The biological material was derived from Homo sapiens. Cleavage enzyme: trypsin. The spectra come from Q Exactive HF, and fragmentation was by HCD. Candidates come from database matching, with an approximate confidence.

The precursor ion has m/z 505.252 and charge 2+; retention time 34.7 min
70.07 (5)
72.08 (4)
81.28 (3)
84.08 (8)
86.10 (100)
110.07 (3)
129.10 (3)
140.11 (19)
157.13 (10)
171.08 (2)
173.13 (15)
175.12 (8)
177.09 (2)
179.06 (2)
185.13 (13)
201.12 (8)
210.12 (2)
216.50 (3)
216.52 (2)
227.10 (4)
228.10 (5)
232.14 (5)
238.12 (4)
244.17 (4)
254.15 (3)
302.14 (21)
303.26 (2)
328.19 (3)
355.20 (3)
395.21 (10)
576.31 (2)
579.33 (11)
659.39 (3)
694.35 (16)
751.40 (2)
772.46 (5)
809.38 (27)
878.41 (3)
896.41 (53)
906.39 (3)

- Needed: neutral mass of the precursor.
  Take the m/z, subtract 1.00728, multiply what remains by 2, and you get 1008.489 Da.

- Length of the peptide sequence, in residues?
  Length: 8 residues.

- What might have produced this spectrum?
  ISDDK[+56.0262]YGR
Confidence: highly likely

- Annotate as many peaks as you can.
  [(86.10, "imm L/I"), (173.13, "a(2)"), (175.12, "y(1)"), (201.12, "b(2)"), (232.14, "y(2)"), (395.21, "y(3)"), (579.33, "y(4)"), (694.35, "y(5)"), (809.38, "y(6)"), (878.41, "y(7)-18"), (896.41, "y(7)")]